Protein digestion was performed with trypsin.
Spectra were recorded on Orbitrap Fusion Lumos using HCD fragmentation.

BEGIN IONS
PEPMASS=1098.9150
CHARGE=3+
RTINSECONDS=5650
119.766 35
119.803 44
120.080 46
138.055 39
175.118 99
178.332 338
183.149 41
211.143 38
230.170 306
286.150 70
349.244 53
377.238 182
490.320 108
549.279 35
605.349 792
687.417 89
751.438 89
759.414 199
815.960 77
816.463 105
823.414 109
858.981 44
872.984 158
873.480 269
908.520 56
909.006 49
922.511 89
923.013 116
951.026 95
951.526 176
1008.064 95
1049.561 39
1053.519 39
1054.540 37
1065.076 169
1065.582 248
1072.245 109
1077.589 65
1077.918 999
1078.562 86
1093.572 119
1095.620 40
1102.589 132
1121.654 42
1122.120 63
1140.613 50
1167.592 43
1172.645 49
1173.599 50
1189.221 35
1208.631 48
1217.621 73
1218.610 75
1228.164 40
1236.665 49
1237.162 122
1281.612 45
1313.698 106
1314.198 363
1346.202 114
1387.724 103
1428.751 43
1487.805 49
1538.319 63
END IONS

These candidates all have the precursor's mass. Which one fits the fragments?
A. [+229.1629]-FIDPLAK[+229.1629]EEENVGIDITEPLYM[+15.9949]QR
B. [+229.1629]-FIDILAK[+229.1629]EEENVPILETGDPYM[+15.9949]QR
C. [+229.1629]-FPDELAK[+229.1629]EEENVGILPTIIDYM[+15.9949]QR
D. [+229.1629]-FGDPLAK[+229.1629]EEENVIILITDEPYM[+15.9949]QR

A = [+229.1629]-FIDPLAK[+229.1629]EEENVGIDITEPLYM[+15.9949]QR. Ion types: b and y; matched: 14 for A, 4 for B, 3 for C and 6 for D.

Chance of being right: 99%
Peak annotations: 120.080: imm F; 175.118: y1; 230.170: cleaved tag; 286.150: y2-17; 349.244: a1; 377.238: b1; 490.320: b2; 549.279: y4-64; 605.349: b3; 751.438: b9^2; 759.414: y6-64; 815.960: b10^2; 816.463: b10^2+i; 823.414: y6; 872.984: b11^2; 873.480: b11^2+i; 922.511: b12^2; 923.013: b12^2+i; 951.026: b13^2; 951.526: b13^2+i; 1053.519: y8; 1065.076: b15^2; 1065.582: b15^2+i; 1077.589: prec-64^3; 1102.589: y9-64; 1217.621: y10-64; 1228.164: b18-17^2; 1236.665: b18^2; 1237.162: b18^2+i; 1281.612: y10; 1387.724: y12-64